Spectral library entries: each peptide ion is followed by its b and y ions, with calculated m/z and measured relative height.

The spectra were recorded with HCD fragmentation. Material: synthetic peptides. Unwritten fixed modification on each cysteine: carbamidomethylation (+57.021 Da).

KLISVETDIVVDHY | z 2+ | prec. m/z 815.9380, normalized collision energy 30
m/z 182.081; rel 44; assignment y1 | m/z 242.186; rel 37; assignment b2 | m/z 319.140; rel 100; assignment y2 | m/z 355.270; rel 63; assignment b3 | m/z 434.167; rel 56; assignment y3 | m/z 442.302; rel 11; assignment b4 | m/z 533.235; rel 44; assignment y4 | m/z 541.371; rel 30; assignment b5 | m/z 632.304; rel 30; assignment y5 | m/z 670.413; rel 15; assignment b6
m/z 725.401; rel 22; assignment b13++ | m/z 745.388; rel 30; assignment y6 | m/z 751.891; rel 15; assignment y13++ | m/z 860.415; rel 15; assignment y7 | m/z 886.488; rel 30; assignment b8 | m/z 961.463; rel 33; assignment y8 | m/z 999.572; rel 19; assignment b9 | m/z 1090.505; rel 59; assignment y9 | m/z 1098.641; rel 11; assignment b10 | m/z 1189.573; rel 19; assignment y10
m/z 1276.606; rel 63; assignment y11 | m/z 1312.736; rel 22; assignment b12 | m/z 1389.690; rel 33; assignment y12

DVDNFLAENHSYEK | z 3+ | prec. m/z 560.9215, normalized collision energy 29
m/z 147.113; rel 27; assignment y1 | m/z 215.103; rel 58; assignment b2 | m/z 276.155; rel 8; assignment y2 | m/z 330.130; rel 11; assignment b3 | m/z 389.180; rel 3; assignment y6++ | m/z 439.219; rel 9; assignment y3 | m/z 444.173; rel 2; assignment b4 | m/z 453.701; rel 8; assignment y7++ | m/z 489.220; rel 47; assignment y8++ | m/z 526.251; rel 27; assignment y4
m/z 545.762; rel 53; assignment y9++ | m/z 591.241; rel 3; assignment b5 | m/z 619.296; rel 35; assignment y10++ | m/z 663.310; rel 15; assignment y5 | m/z 676.318; rel 21; assignment y11++ | m/z 733.831; rel 86; assignment y12++ | m/z 777.353; rel 23; assignment y6 | m/z 906.395; rel 34; assignment y7 | m/z 977.432; rel 100; assignment y8 | m/z 1090.516; rel 41; assignment y9
m/z 1237.585; rel 7; assignment y10

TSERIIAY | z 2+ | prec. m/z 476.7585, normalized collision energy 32
m/z 182.081; rel 100; assignment y1 | m/z 189.087; rel 7; assignment b2 | m/z 237.619; rel 2; assignment b4++ | m/z 253.118; rel 35; assignment y2 | m/z 294.161; rel 6; assignment b5++ | m/z 350.703; rel 2; assignment b6++ | m/z 474.231; rel 30; assignment b4 | m/z 587.315; rel 55; assignment b5 | m/z 635.388; rel 5; assignment y5 | m/z 700.399; rel 64; assignment b6
m/z 764.430; rel 28; assignment y6 | m/z 771.436; rel 54; assignment b7 | m/z 851.462; rel 21; assignment y7

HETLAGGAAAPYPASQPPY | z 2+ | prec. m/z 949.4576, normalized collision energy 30
m/z 182.081; rel 1; assignment y1 | m/z 267.109; rel 1; assignment b2 | m/z 279.134; rel 30; assignment y2 | m/z 376.187; rel 100; assignment y3 | m/z 481.241; rel 2; assignment b4 | m/z 552.278; rel 3; assignment b5 | m/z 666.321; rel 2; assignment b7 | m/z 737.358; rel 5; assignment b8 | m/z 759.367; rel 5; assignment y7 | m/z 808.395; rel 8; assignment b9
m/z 879.432; rel 21; assignment b10 | m/z 1019.483; rel 1; assignment y9 | m/z 1139.548; rel 9; assignment b12 | m/z 1307.638; rel 2; assignment b14 | m/z 1394.670; rel 1; assignment b15 | m/z 1522.729; rel 9; assignment b16

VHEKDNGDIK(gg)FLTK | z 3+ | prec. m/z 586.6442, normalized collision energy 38
m/z 147.113; rel 64; assignment y1 | m/z 237.135; rel 100; assignment b2 | m/z 248.160; rel 87; assignment y2 | m/z 361.245; rel 34; assignment y3 | m/z 366.177; rel 33; assignment b3 | m/z 432.271; rel 4; assignment y6++ | m/z 448.199; rel 17; assignment b8++ | m/z 494.272; rel 6; assignment b4 | m/z 508.313; rel 68; assignment y4 | m/z 609.299; rel 9; assignment b5
m/z 696.878; rel 4; assignment y11++ | m/z 723.342; rel 5; assignment b6 | m/z 750.451; rel 61; assignment y5 | m/z 780.363; rel 6; assignment b7 | m/z 829.928; rel 5; assignment y13++ | m/z 863.535; rel 17; assignment y6 | m/z 895.390; rel 31; assignment b8 | m/z 978.562; rel 10; assignment y7 | m/z 1008.474; rel 18; assignment b9 | m/z 1035.583; rel 8; assignment y8
m/z 1264.653; rel 6; assignment y10

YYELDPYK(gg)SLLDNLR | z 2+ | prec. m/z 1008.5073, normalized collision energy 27
m/z 327.134; rel 28; assignment b2 | m/z 402.246; rel 8; assignment y3 | m/z 456.177; rel 31; assignment b3 | m/z 517.273; rel 12; assignment y4 | m/z 630.357; rel 9; assignment y5 | m/z 666.867; rel 53; assignment y10++ | m/z 684.288; rel 26; assignment b5 | m/z 724.381; rel 11; assignment y11++ | m/z 743.441; rel 5; assignment y6 | m/z 780.923; rel 9; assignment y12++
m/z 830.473; rel 28; assignment y7 | m/z 845.444; rel 15; assignment y13++ | m/z 1072.611; rel 11; assignment y8 | m/z 1235.674; rel 6; assignment y9 | m/z 1332.727; rel 100; assignment y10 | m/z 1447.754; rel 28; assignment y11 | m/z 1560.838; rel 9; assignment y12

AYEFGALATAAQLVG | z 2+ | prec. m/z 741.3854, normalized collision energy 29
m/z 175.108; rel 89; assignment y2 | m/z 235.108; rel 100; assignment b2 | m/z 288.192; rel 14; assignment y3 | m/z 364.150; rel 69; assignment b3 | m/z 416.250; rel 8; assignment y4 | m/z 511.219; rel 21; assignment b4 | m/z 568.240; rel 14; assignment b5 | m/z 639.277; rel 67; assignment b6 | m/z 752.361; rel 55; assignment b7 | m/z 823.398; rel 40; assignment b8
m/z 924.446; rel 29; assignment b9 | m/z 995.483; rel 23; assignment b10 | m/z 1066.520; rel 34; assignment b11 | m/z 1194.579; rel 64; assignment b12 | m/z 1307.663; rel 38; assignment b13

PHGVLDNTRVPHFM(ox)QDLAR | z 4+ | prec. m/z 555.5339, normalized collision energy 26
m/z 235.119; rel 30; assignment b2 | m/z 448.718; rel 15; assignment y7++ | m/z 534.272; rel 95; assignment y13+++ | m/z 602.326; rel 5; assignment y5 | m/z 610.309; rel 5; assignment y15+++ | m/z 619.320; rel 5; assignment b6 | m/z 643.332; rel 5; assignment y16+++ | m/z 662.349; rel 100; assignment b12++ | m/z 708.025; rel 15; assignment y18+++

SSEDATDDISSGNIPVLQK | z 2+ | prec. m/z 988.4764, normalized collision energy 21
m/z 147.113; rel 8; assignment y1 | m/z 275.171; rel 12; assignment y2 | m/z 388.255; rel 22; assignment y3 | m/z 419.141; rel 4; assignment b4 | m/z 487.324; rel 2; assignment y4 | m/z 490.178; rel 9; assignment b5 | m/z 584.377; rel 100; assignment y5 | m/z 591.226; rel 6; assignment b6 | m/z 697.461; rel 8; assignment y6 | m/z 706.253; rel 7; assignment b7
m/z 779.410; rel 1; assignment y15++ | m/z 811.504; rel 3; assignment y7 | m/z 821.280; rel 9; assignment b8 | m/z 836.923; rel 1; assignment y16++ | m/z 868.525; rel 13; assignment y8 | m/z 901.444; rel 2; assignment y17++ | m/z 934.364; rel 24; assignment b9 | m/z 955.557; rel 17; assignment y9 | m/z 1021.396; rel 6; assignment b10 | m/z 1042.589; rel 49; assignment y10
m/z 1108.428; rel 2; assignment b11 | m/z 1155.673; rel 7; assignment y11 | m/z 1165.449; rel 1; assignment b12 | m/z 1270.700; rel 8; assignment y12 | m/z 1279.492; rel 4; assignment b13 | m/z 1385.727; rel 11; assignment y13 | m/z 1392.576; rel 39; assignment b14 | m/z 1486.775; rel 8; assignment y14 | m/z 1557.812; rel 2; assignment y15 | m/z 1588.697; rel 5; assignment b16
m/z 1701.781; rel 3; assignment b17 | m/z 1829.840; rel 2; assignment b18

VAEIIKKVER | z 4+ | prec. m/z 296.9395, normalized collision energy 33
m/z 175.119; rel 34; assignment y1 | m/z 266.166; rel 2; assignment y4++ | m/z 304.162; rel 17; assignment y2 | m/z 330.214; rel 24; assignment y5++ | m/z 386.756; rel 15; assignment y6++ | m/z 403.230; rel 45; assignment y3 | m/z 443.298; rel 5; assignment y7++ | m/z 531.325; rel 100; assignment y4 | m/z 659.420; rel 82; assignment y5 | m/z 772.504; rel 26; assignment y6

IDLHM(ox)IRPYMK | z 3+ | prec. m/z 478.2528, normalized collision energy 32
m/z 147.113; rel 53; assignment y1 | m/z 229.118; rel 36; assignment b2 | m/z 278.153; rel 10; assignment y2 | m/z 347.689; rel 2; assignment y5++ | m/z 404.231; rel 3; assignment y6++ | m/z 477.749; rel 18; assignment y7++ | m/z 479.261; rel 4; assignment b4 | m/z 496.771; rel 4; assignment b8++ | m/z 538.269; rel 18; assignment y4 | m/z 546.278; rel 100; assignment y8++
m/z 578.303; rel 21; assignment b9++ | m/z 602.820; rel 52; assignment y9++ | m/z 626.297; rel 5; assignment b5 | m/z 643.823; rel 7; assignment b10++ | m/z 660.334; rel 100; assignment y10++ | m/z 807.455; rel 25; assignment y6 | m/z 954.490; rel 24; assignment y7 | m/z 1091.549; rel 5; assignment y8 | m/z 1155.598; rel 2; assignment b9

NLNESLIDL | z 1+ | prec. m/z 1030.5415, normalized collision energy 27
m/z 228.134; rel 56; assignment b2 | m/z 247.129; rel 5; assignment y2 | m/z 342.177; rel 25; assignment b3 | m/z 360.213; rel 7; assignment y3 | m/z 471.220; rel 75; assignment b4 | m/z 473.297; rel 3; assignment y4 | m/z 558.252; rel 59; assignment b5 | m/z 560.329; rel 4; assignment y5 | m/z 671.336; rel 100; assignment b6 | m/z 689.372; rel 4; assignment y6
m/z 784.420; rel 56; assignment b7 | m/z 803.415; rel 4; assignment y7 | m/z 899.447; rel 17; assignment b8

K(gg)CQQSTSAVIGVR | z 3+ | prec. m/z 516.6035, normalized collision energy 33
m/z 175.119; rel 26; assignment y1 | m/z 222.650; rel 6; assignment y4++ | m/z 266.121; rel 10; assignment b3++ | m/z 272.184; rel 3; assignment y5++ | m/z 274.187; rel 4; assignment y2 | m/z 330.150; rel 6; assignment b4++ | m/z 331.209; rel 66; assignment y3 | m/z 373.666; rel 8; assignment b5++ | m/z 403.176; rel 11; assignment b2 | m/z 444.293; rel 100; assignment y4
m/z 467.706; rel 4; assignment b7++ | m/z 531.234; rel 12; assignment b3 | m/z 543.361; rel 74; assignment y5 | m/z 614.398; rel 50; assignment y6 | m/z 659.293; rel 22; assignment b4 | m/z 701.430; rel 84; assignment y7 | m/z 746.325; rel 9; assignment b5 | m/z 802.478; rel 23; assignment y8 | m/z 889.510; rel 14; assignment y9 | m/z 1005.442; rel 13; assignment b8
m/z 1104.510; rel 5; assignment b9

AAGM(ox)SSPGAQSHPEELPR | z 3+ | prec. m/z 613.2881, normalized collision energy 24
m/z 143.081; rel 5; assignment b2 | m/z 200.103; rel 6; assignment b3 | m/z 347.138; rel 11; assignment b4 | m/z 370.701; rel 1; assignment y6++ | m/z 385.256; rel 1; assignment y3 | m/z 434.170; rel 3; assignment b5 | m/z 482.746; rel 1; assignment y8++ | m/z 521.202; rel 5; assignment b6 | m/z 546.775; rel 2; assignment y9++ | m/z 549.735; rel 1; assignment b12++
m/z 582.294; rel 2; assignment y10++ | m/z 610.805; rel 4; assignment y11++ | m/z 659.331; rel 100; assignment y12++ | m/z 702.847; rel 27; assignment y13++ | m/z 740.394; rel 7; assignment y6 | m/z 746.363; rel 60; assignment y14++ | m/z 819.881; rel 4; assignment y15++ | m/z 848.391; rel 16; assignment y16++